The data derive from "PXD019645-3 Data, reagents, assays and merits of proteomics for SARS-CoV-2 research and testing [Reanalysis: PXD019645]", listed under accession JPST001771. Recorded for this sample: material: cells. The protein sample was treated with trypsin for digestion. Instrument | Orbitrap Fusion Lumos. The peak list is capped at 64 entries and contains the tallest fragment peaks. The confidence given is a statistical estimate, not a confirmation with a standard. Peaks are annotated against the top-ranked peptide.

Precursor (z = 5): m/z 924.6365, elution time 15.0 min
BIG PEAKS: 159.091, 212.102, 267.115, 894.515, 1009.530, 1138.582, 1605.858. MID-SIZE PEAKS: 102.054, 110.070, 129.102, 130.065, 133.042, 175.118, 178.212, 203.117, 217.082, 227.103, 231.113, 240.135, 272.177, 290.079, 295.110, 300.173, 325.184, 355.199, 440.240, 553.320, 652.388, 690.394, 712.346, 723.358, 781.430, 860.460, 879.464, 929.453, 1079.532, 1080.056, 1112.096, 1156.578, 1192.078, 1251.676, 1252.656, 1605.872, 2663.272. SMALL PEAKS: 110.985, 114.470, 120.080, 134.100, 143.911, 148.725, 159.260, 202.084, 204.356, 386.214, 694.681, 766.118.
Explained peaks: 175.118 = y1 +R, 440.240 = y3 +QH, 553.320 = y4 +I, 652.388 = y5 +V, 781.430 = y6 +E, 894.515 = y7 +L, 1009.530 = y8 +D, 1138.582 = y9 +E, 1251.676 = y10 +L, 690.394 = y11(2+) +K, 1605.858 = y13 +PE, 295.110 = b2 +M(+15.99)F, 231.113 = b2-CH4SO, 267.115 = a2, 217.082 = internal SE, 227.103 = internal PE, 272.177 = internal LW-CO, 290.079 = internal C(+57.02)E, 300.173 = internal LW, 355.199 = internal PEK, 712.346 = internal PEKLED, 102.054 = imm. E, 110.070 = imm. H, 120.080 = imm. F, 133.042 = imm. C(cam), 159.091 = imm. W
Best hit: M(+15.99)FSEADAC(+57.02)ELWIDEKEQWLNNM(+15.99)QIPEKLEDLEVIQHR - 90%
Mods: oxidation on M1, carbamidomethylation on C8 and oxidation on M22 | Elemental formula: C201H308N52O67S3 | Calculated monoisotopic mass: 4618.1455 Da | Precursor mass error: +0.1 ppm | Intensity explained: 62% | Bonds covered: 12 of 36 | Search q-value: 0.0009